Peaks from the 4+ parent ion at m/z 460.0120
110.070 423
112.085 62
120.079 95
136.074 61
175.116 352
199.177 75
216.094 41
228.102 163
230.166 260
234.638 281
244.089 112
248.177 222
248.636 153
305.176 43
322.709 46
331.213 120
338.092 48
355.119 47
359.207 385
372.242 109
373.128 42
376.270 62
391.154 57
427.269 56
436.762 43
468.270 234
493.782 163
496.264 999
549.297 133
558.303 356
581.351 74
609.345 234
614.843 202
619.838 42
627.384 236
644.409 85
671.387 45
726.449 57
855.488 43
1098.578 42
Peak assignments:
ion	m/z
y1	175.116
y5	644.409
y5^2	322.709
y6^2	372.242
y7^2	436.762
y8^2	493.782
y9^2	558.303
y10^2	614.843
y11^2	671.387
b1	359.207
b2	496.264
b2^2	248.636
b3	609.345
b3^2	305.176
y3-NH3	427.269
y5-NH3	627.384
y6-NH3	726.449
y7-NH3	855.488
y9-NH3	1098.578
y9-H2O^2	549.297
a1	331.213
a2	468.270
a3	581.351
EN-CO internal	216.094
EN internal	244.089
ENE-H2O internal	355.119
ENE internal	373.128
H immonium	110.070
R-NH3 immonium	112.085
tag ion	230.166
Peptide: [TMT6plex]-EHLIENEVSILRR [very strong, 99%]
Modified residues: a TMT 6/10/11-plex tag on the N-terminus; Elemental formula: C77[13C]4H138N23[15N]O24; Precursor error: -12.6 ppm; Intensity explained: 82%; Cleavages seen: 9 of 12; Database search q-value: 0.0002; Protein match: Serine/threonine-protein kinase DCLK2 (Dclk2, Q6PGN3); Protein positions: 433-445; Neutral mass: 1836.019 Da

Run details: Sample origin: Mus musculus. The study tests whether sitagliptin, an antidiabetic drug, reduces L-dopa-induced dyskinesia in a mouse model of Parkinson's disease made by unilateral 6-OHDA lesion. Lesioned mice received L-dopa with vehicle or with sitagliptin for 11 days, and striatal proteomes were compared by TMT 11-plex labelling with high-pH fractionation. Experimental condition: run type: fraction series; material: striatum; mixed conditions: vehicle + L-dopa and sitagliptin + L-dopa; fraction: fraction 07. Digestion was done with trypsin. Instrument: Orbitrap Exploris 240; fragmentation: HCD.